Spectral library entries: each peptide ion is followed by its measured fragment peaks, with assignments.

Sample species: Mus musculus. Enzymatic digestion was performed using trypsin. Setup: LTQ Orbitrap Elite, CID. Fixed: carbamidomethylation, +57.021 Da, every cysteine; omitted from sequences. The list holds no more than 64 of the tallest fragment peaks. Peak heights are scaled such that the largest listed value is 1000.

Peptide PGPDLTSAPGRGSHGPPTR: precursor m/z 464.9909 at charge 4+
[
mass = 155.082 ab = 49 id = b(2)
mass = 235.641 ab = 78 id = y(4)^2
mass = 264.152 ab = 78 id = y(5)^2
mass = 316.657 ab = 109
mass = 325.662 ab = 61
mass = 361.180 ab = 72
mass = 367.163 ab = 172 id = b(4)
mass = 368.159 ab = 29
mass = 373.221 ab = 228 id = y(3)
mass = 373.533 ab = 285 id = y(11)^3
mass = 397.214 ab = 55 id = y(12)^3
mass = 426.223 ab = 98 id = y(13)^3
mass = 426.473 ab = 274 id = y(17)^4
mass = 426.723 ab = 230 id = y(17)^4 13C
mass = 430.730 ab = 40
mass = 431.227 ab = 67
mass = 434.891 ab = 73
mass = 434.986 ab = 291
mass = 435.236 ab = 324
mass = 438.725 ab = 40
mass = 442.980 ab = 274
mass = 443.232 ab = 289
mass = 444.222 ab = 150 id = b(14)^3
mass = 448.120 ab = 61
mass = 453.902 ab = 39
mass = 455.983 ab = 93
mass = 456.237 ab = 94
mass = 459.906 ab = 75 id = y(14)^3
mass = 470.274 ab = 162 id = y(4)
mass = 480.247 ab = 105 id = b(5)
mass = 497.601 ab = 181 id = y(15)^3
mass = 511.270 ab = 47 id = y(10)^2
mass = 522.249 ab = 31
mass = 524.263 ab = 62
mass = 527.296 ab = 135 id = y(5)
mass = 535.945 ab = 47 id = y(16)^3
mass = 544.609 ab = 36
mass = 545.595 ab = 129
mass = 548.302 ab = 29
mass = 548.900 ab = 36
mass = 551.292 ab = 52
mass = 551.634 ab = 40
mass = 559.797 ab = 1000 id = y(11)^2
mass = 560.941 ab = 28
mass = 561.957 ab = 42
mass = 562.292 ab = 123
mass = 563.285 ab = 70 id = b(6)-H2O
mass = 568.294 ab = 481 id = y(17)^3
mass = 581.296 ab = 98 id = b(6)
mass = 583.295 ab = 27
mass = 583.820 ab = 71
mass = 587.301 ab = 318 id = y(18)^3
mass = 595.317 ab = 144 id = y(12)^2
mass = 633.293 ab = 37
mass = 638.832 ab = 317 id = y(13)^2
mass = 650.316 ab = 137 id = b(7)-H2O
mass = 665.830 ab = 211 id = b(14)^2
mass = 668.330 ab = 65 id = b(7)
mass = 689.355 ab = 129 id = y(14)^2
mass = 694.341 ab = 133 id = b(15)^2
mass = 721.356 ab = 27 id = b(8)-H2O
mass = 739.366 ab = 36 id = b(8)
mass = 745.899 ab = 44 id = y(15)^2
mass = 803.416 ab = 27 id = y(16)^2
]
Estimated confidence: 99%